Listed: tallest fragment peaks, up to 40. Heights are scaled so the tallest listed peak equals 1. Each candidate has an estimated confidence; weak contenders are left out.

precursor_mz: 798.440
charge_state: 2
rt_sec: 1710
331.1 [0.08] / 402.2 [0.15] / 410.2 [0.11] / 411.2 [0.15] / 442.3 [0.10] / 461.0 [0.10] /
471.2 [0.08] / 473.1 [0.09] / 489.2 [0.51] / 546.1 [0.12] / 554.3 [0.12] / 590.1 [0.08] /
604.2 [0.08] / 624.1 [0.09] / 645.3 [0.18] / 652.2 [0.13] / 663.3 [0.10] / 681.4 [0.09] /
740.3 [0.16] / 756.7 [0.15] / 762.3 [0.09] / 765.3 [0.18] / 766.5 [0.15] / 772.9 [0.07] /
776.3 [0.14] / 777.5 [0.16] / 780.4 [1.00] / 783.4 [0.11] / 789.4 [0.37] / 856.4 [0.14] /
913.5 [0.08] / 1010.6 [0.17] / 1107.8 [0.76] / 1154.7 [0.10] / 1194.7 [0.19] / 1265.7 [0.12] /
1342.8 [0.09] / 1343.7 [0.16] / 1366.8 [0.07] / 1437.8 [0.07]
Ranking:
- (tmt)-TASPPGPPPYGK(ac)R 0.99
Molecular formula: C70[13C]4H115N18[15N]O20
Intensity explained: 45%
Cleavages seen: 5 of 12
From protein: Atrophin-1 (ATN1, P54259)
Residues: 630-642
Measured neutral mass: 1594.865 Da
Order taken from the database: A2-S3, P7-R13
Fragment assignments: 331.1 is b1; 402.2 is y3 or b2; 471.2 is b3-H2O; 489.2 is b3; 554.3 is y10^2; 645.3 is y5-NH3; 740.3 is b6; 789.4 is precursor-H2O^2; 856.4 is y7; 913.5 is y8; 1010.6 is y9; 1107.8 is y10; 1194.7 is y11 or b10; 1265.7 is y12

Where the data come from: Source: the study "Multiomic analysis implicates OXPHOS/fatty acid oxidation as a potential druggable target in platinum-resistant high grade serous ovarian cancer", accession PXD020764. Taxon: Homo sapiens. Experimental condition: material: cells; health: high grade serous ovarian cancer; extract: acetyl-lysine peptide enrichment (acetylome); multiplexed conditions: cell line pairs (platinum-sensitive and resistant), carboplatin 8 h, 24 h or vehicle, plus bridge channel. Digestion enzyme: trypsin. Data were collected with CID fragmentation on Orbitrap Fusion. MS2 resolution: low (0.5 m/z tolerance).